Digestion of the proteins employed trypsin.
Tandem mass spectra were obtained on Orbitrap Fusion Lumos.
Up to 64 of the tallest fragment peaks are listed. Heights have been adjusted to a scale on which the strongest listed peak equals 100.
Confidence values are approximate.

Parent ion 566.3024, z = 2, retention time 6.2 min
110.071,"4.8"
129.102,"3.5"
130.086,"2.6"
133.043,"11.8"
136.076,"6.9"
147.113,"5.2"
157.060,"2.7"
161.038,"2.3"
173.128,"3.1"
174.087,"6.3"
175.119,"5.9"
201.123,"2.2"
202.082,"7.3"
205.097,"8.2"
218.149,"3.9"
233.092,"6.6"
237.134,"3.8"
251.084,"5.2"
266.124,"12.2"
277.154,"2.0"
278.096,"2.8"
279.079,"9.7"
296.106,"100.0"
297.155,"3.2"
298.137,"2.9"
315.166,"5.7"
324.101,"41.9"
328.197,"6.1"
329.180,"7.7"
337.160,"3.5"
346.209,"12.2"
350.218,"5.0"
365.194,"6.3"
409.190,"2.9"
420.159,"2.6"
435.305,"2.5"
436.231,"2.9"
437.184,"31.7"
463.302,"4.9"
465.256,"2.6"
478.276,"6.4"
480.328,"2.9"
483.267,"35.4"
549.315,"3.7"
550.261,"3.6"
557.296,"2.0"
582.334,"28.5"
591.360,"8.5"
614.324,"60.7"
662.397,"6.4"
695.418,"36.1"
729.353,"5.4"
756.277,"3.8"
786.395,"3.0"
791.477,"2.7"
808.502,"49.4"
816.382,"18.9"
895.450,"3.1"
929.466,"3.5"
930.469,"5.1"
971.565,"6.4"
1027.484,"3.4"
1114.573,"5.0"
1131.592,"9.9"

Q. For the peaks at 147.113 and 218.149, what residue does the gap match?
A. The gap equals 71.036 and corresponds to alanine (A), which has a residue mass of 71.037.

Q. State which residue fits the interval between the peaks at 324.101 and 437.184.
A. A difference of 113.083 is observed; it matches leucine or isoleucine (L/I), residue mass 113.084.

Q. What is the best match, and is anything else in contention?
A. C[+57.0215]YLLVHQAK
Confidence: very strong, 99%

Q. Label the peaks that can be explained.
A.
  296.106 a2
  808.502 y7
  324.101 b2
  695.418 y6
  483.267 y4
  437.184 b3
  582.334 y5
  266.124 int HQ
  346.209 y3
  133.043 a1
  1131.592 p
  329.180 y3-NH3
  136.076 immonium Y
  971.565 y8
  478.276 int LVHQ
  365.194 int VHQ
  328.197 y3-H2O
  147.113 y1
  350.218 int LVH
  463.302 int LLVH
  110.071 immonium H
  218.149 y2
  237.134 int VH
  337.160 int HQA
  129.102 y1-H2O
  786.395 b6
  409.190 a3
  436.231 int VHQA
  791.477 y7-NH3
  130.086 y1-NH3
  465.256 y4-H2O
  201.123 y2-NH3
  277.154 int YL
  557.296 p-H2O^2
Likely co-fragmented peptide: NSLSDPNIDR [z=2] - y1 175.119, b2 202.082, b3 315.166, y5 614.324, y6 729.353, y7 816.382, y8 929.466